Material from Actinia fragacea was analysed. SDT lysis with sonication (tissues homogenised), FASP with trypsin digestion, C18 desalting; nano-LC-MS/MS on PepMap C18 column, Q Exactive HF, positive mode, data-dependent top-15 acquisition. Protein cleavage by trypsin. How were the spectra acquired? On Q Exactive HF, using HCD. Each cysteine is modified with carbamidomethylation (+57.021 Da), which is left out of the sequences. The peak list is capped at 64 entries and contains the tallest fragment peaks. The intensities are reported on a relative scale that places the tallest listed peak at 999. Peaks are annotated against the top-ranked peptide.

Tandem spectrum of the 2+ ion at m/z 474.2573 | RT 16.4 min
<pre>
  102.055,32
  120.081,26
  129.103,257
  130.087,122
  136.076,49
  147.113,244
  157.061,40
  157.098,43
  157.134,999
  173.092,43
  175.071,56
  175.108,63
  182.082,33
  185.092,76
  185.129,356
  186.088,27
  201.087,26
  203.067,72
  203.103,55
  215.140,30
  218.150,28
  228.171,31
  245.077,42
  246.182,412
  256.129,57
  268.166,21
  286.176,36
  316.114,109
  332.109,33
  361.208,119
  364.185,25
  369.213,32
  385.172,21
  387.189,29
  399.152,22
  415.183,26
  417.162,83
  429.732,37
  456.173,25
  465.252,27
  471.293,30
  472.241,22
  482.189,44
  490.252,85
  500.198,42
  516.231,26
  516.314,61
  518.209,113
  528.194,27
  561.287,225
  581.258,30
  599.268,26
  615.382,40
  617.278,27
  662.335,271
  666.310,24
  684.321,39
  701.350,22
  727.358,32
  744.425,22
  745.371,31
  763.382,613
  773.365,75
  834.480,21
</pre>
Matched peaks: {"102.055": "Imm-E", "129.103": "y1-H2O", "130.087": "y1-NH3", "147.113": "y1", "157.134": "a2", "173.092": "int(TA)", "175.108": "int(TT-CO)", "185.092": "int(TT-H2O)", "185.129": "b2", "201.087": "int(AE)", "203.103": "int(TT)", "215.140": "int(LT)", "228.171": "y2-H2O", "245.077": "int(ED)", "246.182": "y2", "268.166": "b3-H2O", "286.176": "b3", "316.114": "int(AED)", "361.208": "y3", "369.213": "b4-H2O", "415.183": "int(AEDV)", "417.162": "int(TAED)", "429.732": "y8-H2O(2+)", "465.252": "parent-H2O(2+)", "472.241": "y4-H2O", "490.252": "y4", "561.287": "y5", "662.335": "y6", "684.321": "b7-H2O", "745.371": "y7-H2O", "763.382": "y7"}
Proposed peptide: ALTTAEDVK
Estimated confidence: 0.99
Calculated mass: 946.4971 Da
Explained intensity: 79%
Bonds covered: 7 of 8
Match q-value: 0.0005
Source protein: Protein disulfide-isomerase (LOC116295368, A0A6P8I2E5)
Measured neutral mass: 946.500 Da